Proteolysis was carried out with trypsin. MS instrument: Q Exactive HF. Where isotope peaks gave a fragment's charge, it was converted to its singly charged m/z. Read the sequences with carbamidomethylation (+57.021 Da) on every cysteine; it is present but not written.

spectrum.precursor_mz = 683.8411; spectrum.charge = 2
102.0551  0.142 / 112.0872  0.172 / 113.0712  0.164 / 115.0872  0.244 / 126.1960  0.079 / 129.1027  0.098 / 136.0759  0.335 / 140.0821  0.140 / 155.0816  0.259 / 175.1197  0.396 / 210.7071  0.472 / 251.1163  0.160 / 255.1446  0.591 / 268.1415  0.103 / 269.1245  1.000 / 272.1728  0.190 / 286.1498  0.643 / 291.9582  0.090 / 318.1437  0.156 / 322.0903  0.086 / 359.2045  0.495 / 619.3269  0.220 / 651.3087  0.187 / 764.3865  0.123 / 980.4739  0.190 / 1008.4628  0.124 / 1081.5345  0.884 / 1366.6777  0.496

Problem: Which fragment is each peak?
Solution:
175.12,y1
272.17,y2
359.20,y3
651.31,y5
764.39,y6
1081.53,y9
619.33,y10^2
286.15,b2
1008.46,b8
255.14,y2-NH3
268.14,b2-H2O
269.12,b2-NH3
102.06,a1
1366.68,parent
155.08,int. PG
318.14,int. PGY
112.09,imm R-NH3
136.08,imm Y

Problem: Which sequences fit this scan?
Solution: {"ERPGYIYESPR": "very strong"}

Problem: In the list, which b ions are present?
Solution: b2 and b8.

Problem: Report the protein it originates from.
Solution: Hypothetical membrane associated protein (H16_A2513, Q0K8S0), residues 83 to 93.

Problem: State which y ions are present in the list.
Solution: y1, y2, y3, y5, y6, y9 and y10.

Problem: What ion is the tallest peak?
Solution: For m/z 269.1245, the assignment is b2-NH3: the first 2 residues (ER), charge 1+ after loss of ammonia.